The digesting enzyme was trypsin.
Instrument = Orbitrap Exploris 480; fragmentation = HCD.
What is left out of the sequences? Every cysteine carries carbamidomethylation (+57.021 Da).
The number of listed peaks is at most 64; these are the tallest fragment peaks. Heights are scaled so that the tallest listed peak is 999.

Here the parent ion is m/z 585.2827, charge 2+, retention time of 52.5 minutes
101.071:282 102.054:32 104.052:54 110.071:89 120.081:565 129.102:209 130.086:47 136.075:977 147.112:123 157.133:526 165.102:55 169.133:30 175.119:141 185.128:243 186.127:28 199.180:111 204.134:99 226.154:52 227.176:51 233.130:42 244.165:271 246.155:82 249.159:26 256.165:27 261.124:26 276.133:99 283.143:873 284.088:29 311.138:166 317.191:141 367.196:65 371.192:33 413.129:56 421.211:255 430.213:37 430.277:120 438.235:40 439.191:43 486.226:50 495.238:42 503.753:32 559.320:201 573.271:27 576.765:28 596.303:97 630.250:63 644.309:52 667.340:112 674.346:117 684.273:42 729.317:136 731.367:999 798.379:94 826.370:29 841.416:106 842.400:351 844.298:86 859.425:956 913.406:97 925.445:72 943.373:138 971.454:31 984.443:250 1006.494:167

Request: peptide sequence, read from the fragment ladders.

The precursor sits at m/z 585.2827 with charge 2+, so the neutral mass is 1168.551 Da.

Beginning at water plus a proton (19.018), read the y ions from the C-terminus:
y1 175.119: +156.101 = R
y2 246.155: +71.036 = A
y3 317.191: +71.036 = A
y4 430.277: +113.086 = L/I
y5 559.320: +129.043 = E
y6 674.346: +115.026 = D
y7 731.367: +57.021 = G
y8 859.425: +128.058 = Q
y9 1006.494: +147.069 = F
From the final y ion to the full peptide (MH+): 163.06 = Y

Calculated mass 1168.551 Da; matched peptide YFQGDELAAR. These steps cannot tell L from I.

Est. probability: 99%
Peaks accounted for:
  731.367 y7
  136.075 imm Y
  859.425 y8
  283.143 a2
  120.081 imm F
  157.133 int. LA-CO
  842.400 y8-NH3
  101.071 imm Q
  421.211 y8-H2O++
  185.128 int. LA
  559.320 y5
  1006.494 y9
  311.138 b2
  175.119 y1
  317.191 y3
  430.277 y4
  674.346 y6
  841.416 y8-H2O
  276.133 int. FQ
  246.155 y2
  495.238 y9-NH3++
  430.213 y8++
  102.054 imm E
  503.753 y9++
  576.765 precursor-NH3++
  256.165 int. LAA